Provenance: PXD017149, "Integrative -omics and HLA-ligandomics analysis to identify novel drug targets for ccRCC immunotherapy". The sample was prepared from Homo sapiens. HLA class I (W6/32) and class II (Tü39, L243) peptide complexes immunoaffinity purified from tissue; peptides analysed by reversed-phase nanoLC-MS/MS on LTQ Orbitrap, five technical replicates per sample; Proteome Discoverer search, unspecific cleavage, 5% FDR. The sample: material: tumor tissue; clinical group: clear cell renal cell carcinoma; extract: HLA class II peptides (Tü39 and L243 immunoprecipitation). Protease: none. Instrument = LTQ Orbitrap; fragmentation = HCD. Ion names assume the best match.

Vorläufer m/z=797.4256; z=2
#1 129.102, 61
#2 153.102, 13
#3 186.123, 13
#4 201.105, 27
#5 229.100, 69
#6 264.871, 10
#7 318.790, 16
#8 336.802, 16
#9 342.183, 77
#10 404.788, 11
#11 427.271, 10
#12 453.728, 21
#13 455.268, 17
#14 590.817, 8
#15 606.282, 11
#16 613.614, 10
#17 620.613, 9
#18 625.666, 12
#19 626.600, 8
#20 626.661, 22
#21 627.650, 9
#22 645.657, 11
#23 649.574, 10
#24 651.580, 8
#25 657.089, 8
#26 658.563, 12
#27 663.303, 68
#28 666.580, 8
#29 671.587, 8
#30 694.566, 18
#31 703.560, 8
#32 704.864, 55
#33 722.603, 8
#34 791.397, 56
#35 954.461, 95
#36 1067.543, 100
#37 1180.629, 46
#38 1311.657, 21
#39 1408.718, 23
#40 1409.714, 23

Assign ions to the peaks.
186.123 is b2 | 201.105 is PM-CO internal | 229.100 is PM internal | 342.183 is PMI internal | 455.268 is PMII internal | 590.817 is y11 2+ | 606.282 is y6 | 663.303 is y7 | 704.864 is y13 2+ | 791.397 is y8 | 954.461 is y9 | 1067.543 is y10 | 1180.629 is y11 | 1311.657 is y12 | 1408.718 is y13 | 1409.714 is y13 isotope

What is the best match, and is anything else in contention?
- GKPMIIYKGGTSREG, 99%